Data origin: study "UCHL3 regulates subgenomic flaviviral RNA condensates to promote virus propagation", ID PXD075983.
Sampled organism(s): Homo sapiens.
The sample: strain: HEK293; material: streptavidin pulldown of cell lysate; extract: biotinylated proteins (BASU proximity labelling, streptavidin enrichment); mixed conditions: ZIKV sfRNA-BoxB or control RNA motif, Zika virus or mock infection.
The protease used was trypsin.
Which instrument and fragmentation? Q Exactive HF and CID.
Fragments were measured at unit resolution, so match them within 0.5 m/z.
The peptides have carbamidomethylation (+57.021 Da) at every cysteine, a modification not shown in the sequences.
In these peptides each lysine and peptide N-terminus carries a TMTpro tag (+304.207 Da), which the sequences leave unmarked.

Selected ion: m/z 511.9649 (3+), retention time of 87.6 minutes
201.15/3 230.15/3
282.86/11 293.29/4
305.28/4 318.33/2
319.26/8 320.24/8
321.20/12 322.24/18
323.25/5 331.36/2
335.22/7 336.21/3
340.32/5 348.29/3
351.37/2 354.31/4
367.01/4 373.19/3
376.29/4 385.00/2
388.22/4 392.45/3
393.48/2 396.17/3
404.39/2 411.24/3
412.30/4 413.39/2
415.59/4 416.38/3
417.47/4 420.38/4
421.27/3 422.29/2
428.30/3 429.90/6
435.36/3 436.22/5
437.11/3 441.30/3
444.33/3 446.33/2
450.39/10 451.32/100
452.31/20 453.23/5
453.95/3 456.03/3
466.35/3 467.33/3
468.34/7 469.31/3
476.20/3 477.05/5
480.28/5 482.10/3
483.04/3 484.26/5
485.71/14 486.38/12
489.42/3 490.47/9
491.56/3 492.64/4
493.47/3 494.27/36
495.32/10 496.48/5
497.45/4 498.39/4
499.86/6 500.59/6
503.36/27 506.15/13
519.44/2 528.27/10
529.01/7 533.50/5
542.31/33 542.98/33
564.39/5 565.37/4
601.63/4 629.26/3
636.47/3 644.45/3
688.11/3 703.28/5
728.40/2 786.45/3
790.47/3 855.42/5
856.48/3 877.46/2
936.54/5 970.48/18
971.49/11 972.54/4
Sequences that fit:
1. M[Oxidation]EFLELK | highly likely
Molecular formula: C58[13C]14H118N10[15N]4O19S
Calculated mass: 1532.8769 Da
Mass error: -2.7 ppm
Backbone bonds with an ion: 3 of 6
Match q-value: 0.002
Order not fixed by the main ion series: M1-F3, L4-E5
Identified fragments: y2(2+) 282.86, y1 451.32, b5(2+) 485.71, prec-H2O(3+) 506.15, b6(2+) or y6(2+) 542.31, y2 564.39, b3 728.40, b5 970.48, b5 13C 971.49